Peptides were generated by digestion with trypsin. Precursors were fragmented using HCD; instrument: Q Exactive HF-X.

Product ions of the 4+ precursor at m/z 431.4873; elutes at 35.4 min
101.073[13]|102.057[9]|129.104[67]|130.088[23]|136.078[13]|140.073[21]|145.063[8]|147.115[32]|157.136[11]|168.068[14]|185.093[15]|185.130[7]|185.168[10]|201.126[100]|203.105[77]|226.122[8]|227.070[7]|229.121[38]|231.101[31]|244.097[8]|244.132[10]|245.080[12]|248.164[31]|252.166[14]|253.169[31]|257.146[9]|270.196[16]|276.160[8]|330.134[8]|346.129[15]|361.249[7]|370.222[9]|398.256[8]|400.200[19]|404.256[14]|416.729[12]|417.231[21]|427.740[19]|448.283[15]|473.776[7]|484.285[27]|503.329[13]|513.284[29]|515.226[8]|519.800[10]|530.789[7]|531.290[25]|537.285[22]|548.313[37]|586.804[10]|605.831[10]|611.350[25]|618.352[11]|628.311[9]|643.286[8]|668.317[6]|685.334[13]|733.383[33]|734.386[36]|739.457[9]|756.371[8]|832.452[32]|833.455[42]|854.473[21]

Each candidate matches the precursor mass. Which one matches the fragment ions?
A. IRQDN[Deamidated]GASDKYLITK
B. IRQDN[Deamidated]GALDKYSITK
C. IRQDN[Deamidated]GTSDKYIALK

B

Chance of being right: 0.99
Matched peaks: [(147.115, "y1+"), (248.164, "y2+"), (361.249, "y3+"), (448.283, "y4+"), (611.350, "y5+"), (370.222, "y6++"), (854.473, "y7+"), (427.740, "y7++"), (484.285, "y8++"), (519.800, "y9++"), (548.313, "y10++"), (605.831, "y11++"), (537.285, "y14+++"), (270.196, "b2+"), (398.256, "b3+"), (513.284, "b4+"), (257.146, "b4++"), (628.311, "b5+"), (685.334, "b6+"), (756.371, "b7+"), (129.104, "y1-H2O+"), (130.088, "y1-NH3+"), (253.169, "b2-NH3+"), (244.097, "int(N[Deamidated]GA)"), (400.200, "int(RQD)"), (515.226, "int(RQDN[Deamidated])"), (101.073, "Q immonium"), (136.078, "Y immonium")]